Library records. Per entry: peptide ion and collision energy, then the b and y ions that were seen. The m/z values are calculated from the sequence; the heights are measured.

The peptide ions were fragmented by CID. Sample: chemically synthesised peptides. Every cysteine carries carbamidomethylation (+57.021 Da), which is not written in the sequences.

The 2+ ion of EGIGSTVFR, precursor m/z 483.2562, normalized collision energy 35
175.119 160 y1
187.071 80 b2
300.155 110 b3
322.187 999 y2
357.177 40 b4
390.224 160 y7++
421.256 300 y3
444.209 30 b5
522.303 619 y4
609.336 549 y5
644.325 20 b7
666.357 799 y6
779.441 60 y7
791.393 20 b8

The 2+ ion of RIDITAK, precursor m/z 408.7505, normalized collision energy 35
147.113 330 y1
218.150 210 y2
249.655 30 b4++
270.192 20 b2
300.179 50 b5++
319.198 110 y3
330.700 689 y6++
335.698 50 b6++
385.219 889 b3
432.282 739 y4
498.303 180 b4
547.309 50 y5
599.351 370 b5
660.393 30 y6
670.388 999 b6

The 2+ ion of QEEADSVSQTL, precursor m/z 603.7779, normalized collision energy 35
233.150 207 y2
258.108 34 b2
361.208 69 y3
387.151 34 b3
448.240 775 y4
458.188 69 b4
547.309 448 y5
573.215 276 b5
634.341 121 y6
660.247 52 b6
749.368 69 y7
759.316 999 b7
820.405 52 y8
846.348 86 b8
949.447 17 y9
974.406 327 b9
1075.454 103 b10
1078.490 34 y10

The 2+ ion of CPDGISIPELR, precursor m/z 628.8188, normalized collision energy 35
258.091 60 b2
288.203 280 y2
314.195 20 y5++
357.711 20 y6++
373.118 110 b3
414.253 20 y7++
417.246 30 y3
430.139 100 b4
442.764 20 y8++
500.277 70 y9++
514.298 999 y4
543.223 350 b5
548.803 130 y10++
714.414 929 y6
743.339 210 b7
827.499 130 y7
840.392 20 b8
884.520 200 y8
969.435 150 b9
999.547 180 y9
1082.519 40 b10
1096.600 10 y10

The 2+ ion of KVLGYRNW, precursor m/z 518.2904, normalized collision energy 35
228.171 90 b2
319.140 10 y2
341.255 60 b3
398.276 20 b4
404.709 40 y6++
416.245 90 b7++
475.241 40 y3
561.340 10 b5
638.305 80 y4
695.326 440 y5
717.441 30 b6
808.410 999 y6
907.478 460 y7

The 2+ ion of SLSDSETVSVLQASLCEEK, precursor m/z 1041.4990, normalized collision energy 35
403.182 10 b4
405.198 20 y3
565.229 180 y4
619.257 30 b6
678.313 130 y5
720.305 40 b7
765.345 440 y6
819.373 110 b8
836.382 400 y7
840.411 10 y15++
897.925 20 y16++
906.405 40 b9
941.441 50 y17++
964.440 430 y8
997.983 20 y18++
1005.474 70 b10
1077.525 829 y9
1118.558 90 b11
1176.593 170 y10
1246.616 120 b12
1263.625 999 y11
1317.653 120 b13
1362.693 150 y12
1404.685 30 b14
1463.741 160 y13
1517.769 20 b15
1592.784 20 y14
1677.800 20 b16
1679.816 30 y15
1806.843 20 b17
1935.885 30 b18

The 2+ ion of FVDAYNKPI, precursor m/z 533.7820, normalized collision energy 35
229.155 300 y2
247.144 210 b2
357.250 80 y3
362.171 180 b3
410.714 30 y7++
419.708 40 b7++
433.208 170 b4
460.248 30 y8++
468.235 270 b8++
471.293 180 y4
596.271 130 b5
634.356 310 y5
705.393 190 y6
710.314 110 b6
820.420 999 y7
838.409 430 b7
919.488 10 y8
935.462 30 b8

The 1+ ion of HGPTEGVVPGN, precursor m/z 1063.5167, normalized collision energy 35
522.231 40 b5
579.252 20 b6
678.321 150 b7
777.389 999 b8
869.436 30 y9
874.442 20 b9
926.458 40 y10
931.463 70 b10

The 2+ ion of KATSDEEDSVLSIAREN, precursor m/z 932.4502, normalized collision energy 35
301.187 11 b3
388.219 11 b4
418.204 88 y3
438.683 22 b8++
451.259 77 y8++
482.199 22 b9++
489.242 198 y4
503.246 263 b5
531.733 33 b10++
552.288 22 y10++
588.275 33 b11++
602.326 165 y5
616.810 33 y11++
632.289 88 b6
681.331 33 y12++
688.333 121 b13++
689.358 516 y6
723.852 44 b14++
761.331 143 b7
782.360 110 y14++
802.442 790 y7
832.884 132 y15++
866.423 856 b16++
868.403 110 y16++
876.358 999 b8
901.510 395 y8
963.390 55 b9
988.542 538 y9
1062.459 198 b10
1103.569 220 y10
1175.543 241 b11
1232.612 143 y11
1262.575 99 b12
1361.654 209 y12
1375.659 132 b13
1446.696 55 b14
1476.681 55 y13
1563.713 55 y14
1602.797 22 b15
1664.761 99 y15
1735.798 44 y16

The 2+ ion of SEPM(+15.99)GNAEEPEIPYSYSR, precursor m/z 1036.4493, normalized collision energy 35
512.246 20 y4
632.234 10 b6
703.272 20 b7
772.362 649 y6
832.314 30 b8
885.446 40 y7
928.412 999 y16++
961.357 190 b9
1111.542 430 y9
1187.452 20 b11
1240.584 110 y10
1300.536 310 b12
1369.627 50 y11
1440.664 40 y12
1560.652 10 b14
1611.729 20 y14

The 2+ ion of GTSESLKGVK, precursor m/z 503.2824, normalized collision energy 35
147.113 40 y1
159.076 40 b2
246.181 50 y2
303.203 230 y3
316.211 20 y6++
375.151 60 b4
380.732 110 y7++
424.248 999 y8++
430.230 30 b9++
431.298 280 y4
462.183 90 b5
474.772 130 y9++
544.382 120 y5
575.267 90 b6
631.414 390 y6
703.362 60 b7
760.384 320 b8
847.488 310 y8
859.452 470 b9

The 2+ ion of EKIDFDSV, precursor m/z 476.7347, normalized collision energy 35
205.118 949 y2
320.145 350 y3
371.229 100 b3
374.679 50 b6++
418.195 899 b7++
486.256 100 b4
582.241 200 y5
633.324 200 b5
695.325 400 y6
748.351 949 b6
835.383 999 b7